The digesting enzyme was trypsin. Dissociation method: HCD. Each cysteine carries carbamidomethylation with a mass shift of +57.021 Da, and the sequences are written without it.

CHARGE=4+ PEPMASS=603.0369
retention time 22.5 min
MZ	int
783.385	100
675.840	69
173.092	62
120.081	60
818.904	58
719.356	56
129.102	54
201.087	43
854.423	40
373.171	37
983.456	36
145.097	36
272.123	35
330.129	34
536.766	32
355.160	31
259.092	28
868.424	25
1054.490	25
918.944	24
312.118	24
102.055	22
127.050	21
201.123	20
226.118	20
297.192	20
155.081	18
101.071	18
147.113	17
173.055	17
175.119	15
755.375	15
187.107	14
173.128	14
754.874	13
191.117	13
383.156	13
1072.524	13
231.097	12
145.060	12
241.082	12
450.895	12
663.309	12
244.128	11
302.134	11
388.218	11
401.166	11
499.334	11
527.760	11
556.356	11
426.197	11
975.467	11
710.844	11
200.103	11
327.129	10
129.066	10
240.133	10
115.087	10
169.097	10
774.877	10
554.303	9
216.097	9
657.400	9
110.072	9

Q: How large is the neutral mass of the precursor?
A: Multiplying (m/z − 1.00728) by 4 gives a neutral mass of 2408.118 Da.

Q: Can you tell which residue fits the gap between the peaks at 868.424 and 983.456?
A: The gap amounts to 115.032; the matching residue is asparagine (N) with deamidation at residue mass 115.027.

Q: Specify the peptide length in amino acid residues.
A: Residue count: 25.

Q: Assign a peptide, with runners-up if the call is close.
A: GDVTAEEAAGASPAKAN[+0.9840]GQENGHVK
Posterior probability: 98%
Not ruled out: none close

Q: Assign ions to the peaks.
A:
101.071 Imm-Q
102.055 Imm-E
110.072 Imm-H
129.066 int AG
129.102 y1-H2O+
145.060 a2+
145.097 int TA-CO
147.113 y1+
155.081 int TA-H2O
169.097 int PA
173.055 b2+
173.092 int TA
173.128 int VT-CO
200.103 int AAG
201.087 int AE
201.123 int VT
216.097 int GAS
231.097 int EE-CO
241.082 int EE-H2O
244.128 a3+
259.092 int EE
272.123 b3+
297.192 int PAK
302.134 int TAE
312.118 int AEE-H2O
330.129 int AEE
355.160 b4-H2O+
373.171 b4+
401.166 int AEEA
426.197 b5-H2O+
450.895 y13+++
554.303 y5+
675.840 y13++
710.844 y14-NH3++
719.356 y14++
754.874 y15++
755.375 y15++ iso1
774.877 y16-NH3++
783.385 y16++
818.904 y17++
854.423 y18++
868.424 y8+
918.944 y19++
983.456 y9+
1054.490 y10+

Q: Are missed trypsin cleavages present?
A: 1 skipped, after K15.

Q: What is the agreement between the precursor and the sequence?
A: From the calculated m/z, 603.0374, an error of -0.8 ppm follows.

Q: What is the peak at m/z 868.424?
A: Ion y8+ is the peak at m/z 868.424: the last 8 residues (GQENGHVK), charge 1+.

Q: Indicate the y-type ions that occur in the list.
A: y1, y5, y8, y9, y10, y13, y14, y15, y16, y17, y18 and y19.